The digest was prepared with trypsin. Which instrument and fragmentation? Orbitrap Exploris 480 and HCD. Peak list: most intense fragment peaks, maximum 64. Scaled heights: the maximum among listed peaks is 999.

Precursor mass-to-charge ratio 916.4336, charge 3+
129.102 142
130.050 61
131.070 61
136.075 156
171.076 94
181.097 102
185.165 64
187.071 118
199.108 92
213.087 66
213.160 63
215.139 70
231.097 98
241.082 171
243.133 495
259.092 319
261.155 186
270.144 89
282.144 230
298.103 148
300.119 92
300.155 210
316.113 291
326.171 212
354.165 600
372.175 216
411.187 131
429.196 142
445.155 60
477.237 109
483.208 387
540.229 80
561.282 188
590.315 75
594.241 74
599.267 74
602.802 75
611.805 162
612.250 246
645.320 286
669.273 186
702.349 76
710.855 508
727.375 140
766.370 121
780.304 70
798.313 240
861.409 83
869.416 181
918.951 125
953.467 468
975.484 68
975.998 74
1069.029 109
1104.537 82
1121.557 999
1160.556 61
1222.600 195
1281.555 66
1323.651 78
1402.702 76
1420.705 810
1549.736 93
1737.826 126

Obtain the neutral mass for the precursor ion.
The expression (m/z − 1.00728) × 3 evaluates to 2746.279 Da.

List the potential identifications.
  (pyro)-QELEEGEIVSTEPTTPAPEHSLENK: firm, 99%

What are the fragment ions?
129.102 (y1-H2O), 181.097 (internal PT-H2O), 185.165 (internal IV-CO), 187.071 (internal EG), 199.108 (internal PT), 213.087 (a2), 213.160 (internal IV), 215.139 (internal EL-CO), 231.097 (internal TE), 241.082 (b2), 243.133 (internal EL), 259.092 (internal EE), 261.155 (y2), 270.144 (internal TPA), 282.144 (internal GEI-H2O), 298.103 (internal EEG-H2O), 300.155 (internal GEI), 316.113 (internal EEG), 326.171 (a3), 354.165 (b3), 372.175 (internal ELE), 429.196 (internal LEEG), 445.155 (internal EEGE), 477.237 (y8++), 483.208 (b4), 561.282 (y10++), 590.315 (y5), 594.241 (b5-H2O), 602.802 (y11-H2O++), 611.805 (y11++), 612.250 (b5), 669.273 (b6), 702.349 (y13-NH3++), 710.855 (y13++), 727.375 (y6), 766.370 (y14-H2O++), 780.304 (b7-H2O), 798.313 (b7), 869.416 (y16++), 918.951 (y17++), 953.467 (y8), 975.484 (y18++), 1104.537 (y10-NH3), 1121.557 (y10), 1222.600 (y11), 1323.651 (y12), 1402.702 (y13-H2O), 1420.705 (y13), 1549.736 (y14), 1737.826 (y16)

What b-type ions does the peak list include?
b2, b3, b4, b5, b6 and b7.

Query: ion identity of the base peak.
m/z 1121.557 is identified as y10, representing the last 10 residues (PAPEHSLENK), charge 1+.

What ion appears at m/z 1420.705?
The peak at m/z 1420.705 belongs to y13, i.e. the last 13 residues (PTTPAPEHSLENK), charge 1+.

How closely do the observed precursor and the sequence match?
Expected m/z 916.4346; deviation -1.1 ppm.